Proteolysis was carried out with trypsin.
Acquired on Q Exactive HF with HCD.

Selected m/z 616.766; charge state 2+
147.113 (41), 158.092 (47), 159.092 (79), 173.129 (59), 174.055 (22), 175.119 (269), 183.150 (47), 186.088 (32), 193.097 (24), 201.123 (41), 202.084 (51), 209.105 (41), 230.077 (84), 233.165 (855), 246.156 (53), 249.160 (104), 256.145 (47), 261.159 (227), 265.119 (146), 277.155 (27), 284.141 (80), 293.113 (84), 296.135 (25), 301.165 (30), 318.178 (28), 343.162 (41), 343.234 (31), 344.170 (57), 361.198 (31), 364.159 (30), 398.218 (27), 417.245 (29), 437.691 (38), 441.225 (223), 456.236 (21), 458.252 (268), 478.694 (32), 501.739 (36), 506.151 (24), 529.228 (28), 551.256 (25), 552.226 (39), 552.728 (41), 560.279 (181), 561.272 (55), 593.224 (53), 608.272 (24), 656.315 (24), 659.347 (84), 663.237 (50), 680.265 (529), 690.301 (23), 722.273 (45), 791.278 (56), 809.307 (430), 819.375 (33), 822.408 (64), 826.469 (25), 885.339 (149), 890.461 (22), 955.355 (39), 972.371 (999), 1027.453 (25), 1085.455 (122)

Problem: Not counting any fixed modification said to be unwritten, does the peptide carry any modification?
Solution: Yes, cysteinylation on C5.

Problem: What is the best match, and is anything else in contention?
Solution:
* FLYEC[+119.0041]PWR | 90%

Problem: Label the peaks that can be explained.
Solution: y1-NH3 (158.092) | imm(W) (159.092) | y1 (175.119) | a2 (233.165) | int(LY-CO) (249.160) | int(PW-CO) (256.145) | b2 (261.159) | int(YE-CO) (265.119) | int(LY) (277.155) | int(PW) (284.141) | int(YE) (293.113) | y2-NH3 (344.170) | y2 (361.198) | y3-NH3 (441.225) | y3 (458.252) | int(C[+119.0041]PW) (506.151) | y4-NH3 (663.237) | y4 (680.265) | y5 (809.307) | y6 (972.371) | y7 (1085.455)